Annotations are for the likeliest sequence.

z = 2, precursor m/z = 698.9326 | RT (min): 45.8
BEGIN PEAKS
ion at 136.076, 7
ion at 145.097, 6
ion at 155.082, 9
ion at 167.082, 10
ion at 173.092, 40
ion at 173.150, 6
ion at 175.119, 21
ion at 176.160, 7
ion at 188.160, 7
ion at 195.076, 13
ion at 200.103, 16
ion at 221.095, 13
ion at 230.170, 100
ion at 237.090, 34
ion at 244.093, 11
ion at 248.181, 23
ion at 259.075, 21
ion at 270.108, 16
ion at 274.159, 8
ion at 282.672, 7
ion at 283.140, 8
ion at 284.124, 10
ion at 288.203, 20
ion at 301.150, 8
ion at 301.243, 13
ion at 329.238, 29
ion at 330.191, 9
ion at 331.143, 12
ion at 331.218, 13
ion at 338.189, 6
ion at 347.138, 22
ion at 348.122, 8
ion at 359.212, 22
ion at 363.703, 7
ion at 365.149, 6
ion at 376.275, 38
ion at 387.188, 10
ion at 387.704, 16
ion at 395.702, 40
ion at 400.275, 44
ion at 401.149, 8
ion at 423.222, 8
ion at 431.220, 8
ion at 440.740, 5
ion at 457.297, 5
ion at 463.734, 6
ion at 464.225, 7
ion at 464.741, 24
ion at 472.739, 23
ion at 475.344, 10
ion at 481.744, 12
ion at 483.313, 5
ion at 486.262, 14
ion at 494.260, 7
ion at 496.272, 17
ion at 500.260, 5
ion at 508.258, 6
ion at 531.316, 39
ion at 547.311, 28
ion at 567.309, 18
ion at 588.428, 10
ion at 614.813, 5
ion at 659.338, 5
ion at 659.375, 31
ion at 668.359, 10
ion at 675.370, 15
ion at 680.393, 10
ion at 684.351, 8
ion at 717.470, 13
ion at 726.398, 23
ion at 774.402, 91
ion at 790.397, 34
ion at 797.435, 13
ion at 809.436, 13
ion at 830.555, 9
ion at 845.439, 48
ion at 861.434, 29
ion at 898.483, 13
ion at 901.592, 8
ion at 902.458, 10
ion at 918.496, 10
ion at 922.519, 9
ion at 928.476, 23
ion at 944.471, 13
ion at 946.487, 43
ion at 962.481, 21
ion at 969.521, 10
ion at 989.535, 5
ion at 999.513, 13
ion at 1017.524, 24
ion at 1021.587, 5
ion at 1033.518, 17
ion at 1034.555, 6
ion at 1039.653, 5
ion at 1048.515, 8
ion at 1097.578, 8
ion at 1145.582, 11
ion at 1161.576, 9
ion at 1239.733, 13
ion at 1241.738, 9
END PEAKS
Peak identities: y1 at 376.275; y2 at 475.344; y3 at 588.428; y4 at 717.470; y5 at 830.555; y6 at 901.592; b1 at 359.212; b2 at 496.272; b3 at 567.309; b4 at 680.393; b5 at 809.436; b6 at 922.519; b7 at 1021.587; a1 at 331.218; cleaved tag at 230.170
Putative peptide: (+229.16)-EHAIELVK(+229.16) [probable]
Modifications: a TMT 6/10/11-plex tag on the N-terminus and a TMT 6/10/11-plex tag on K8 | Elemental formula: C58[13C]8H111N13[15N]2O17 | Calculated mass: 1395.8491 Da | Bonds covered: 7 of 7 | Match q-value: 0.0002 | Protein: General odorant-binding protein 19d (Obp19d, P54192) | Measured neutral mass: 1395.851 Da | Residues the ladder does not order: none

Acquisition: The specimen is from Drosophila melanogaster. The sample: run type: fraction series; strain: w1118; material: thorax (skeletal muscle), male; mixed conditions: age 1 week and 8 weeks; fraction: 14. Digest: trypsin. The instrument was Orbitrap Fusion, and the fragmentation method was HCD.